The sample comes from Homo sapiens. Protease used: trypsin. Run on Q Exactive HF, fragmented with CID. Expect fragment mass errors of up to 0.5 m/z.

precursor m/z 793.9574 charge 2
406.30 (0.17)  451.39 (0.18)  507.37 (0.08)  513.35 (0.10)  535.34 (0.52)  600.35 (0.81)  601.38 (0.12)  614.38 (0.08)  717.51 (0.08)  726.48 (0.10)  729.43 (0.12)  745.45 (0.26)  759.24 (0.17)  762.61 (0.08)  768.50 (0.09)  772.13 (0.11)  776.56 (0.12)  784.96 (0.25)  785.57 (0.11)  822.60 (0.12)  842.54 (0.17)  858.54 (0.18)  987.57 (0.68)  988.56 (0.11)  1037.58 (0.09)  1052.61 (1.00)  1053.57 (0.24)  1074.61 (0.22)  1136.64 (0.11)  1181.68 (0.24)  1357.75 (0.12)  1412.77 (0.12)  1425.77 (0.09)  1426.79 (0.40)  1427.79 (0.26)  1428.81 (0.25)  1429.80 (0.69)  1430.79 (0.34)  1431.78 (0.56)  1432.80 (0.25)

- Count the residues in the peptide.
  11 amino acid residues.

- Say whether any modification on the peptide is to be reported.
  Yes, modified as follows: a TMTpro tag on the N-terminus.

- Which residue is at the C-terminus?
  Arginine (R)

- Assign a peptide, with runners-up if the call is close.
  [+304.2071]-TEPILESPLQR (confidence 99%)

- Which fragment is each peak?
  406.30 = b1 | 507.37 = a2 | 513.35 = y4 | 535.34 = b2 | 600.35 = y5 | 601.38 = y5 M+1 | 614.38 = b3-H2O | 717.51 = a4 | 729.43 = y6 | 745.45 = b4 | 784.96 = p-H2O++ | 842.54 = y7 | 858.54 = b5 | 987.57 = b6 | 988.56 = b6 M+1 | 1052.61 = y9 | 1053.57 = y9 M+1 | 1074.61 = b7 | 1181.68 = y10 | 1412.77 = b10